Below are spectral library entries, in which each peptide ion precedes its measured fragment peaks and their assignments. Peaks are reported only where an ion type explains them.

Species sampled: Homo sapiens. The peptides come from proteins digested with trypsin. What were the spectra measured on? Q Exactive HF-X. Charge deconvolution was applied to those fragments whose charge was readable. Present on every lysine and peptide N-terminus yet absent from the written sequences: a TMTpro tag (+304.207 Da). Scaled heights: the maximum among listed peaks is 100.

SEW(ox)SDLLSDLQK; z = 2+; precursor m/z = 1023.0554
925.423  100 = b5
521.290  80 = b2
451.320  72 = y1
692.463  64 = y3
2045.107  57 = precursor
894.523  52 = y5
1038.508  48 = b6
1353.651  44 = b9
392.246  39 = b1
1151.592  37 = b7
1506.815  33 = y10-H2O
305.214  33 = whole tag
579.379  33 = y2
493.295  28 = a2
1120.691  27 = y7
1007.607  24 = y6
807.490  20 = y4
723.365  18 = b3
1466.735  12 = b10
1594.791  12 = b11
1335.643  11 = b9-H2O
907.412  10 = b5-H2O
810.397  10 = b4
503.279  10 = b2-H2O
562.352  9 = y2-NH3
1238.623  8 = b8
1235.717  7 = y8
364.251  7 = a1
1010.518  7 = a6
1322.747  7 = y9
1123.594  5 = a7
1133.578  5 = b7-H2O
316.150  4 = int SDL
561.370  4 = y2-H2O
695.368  4 = a3
1020.496  4 = b6-H2O
876.511  3 = y5-H2O
Estimated probability: 90%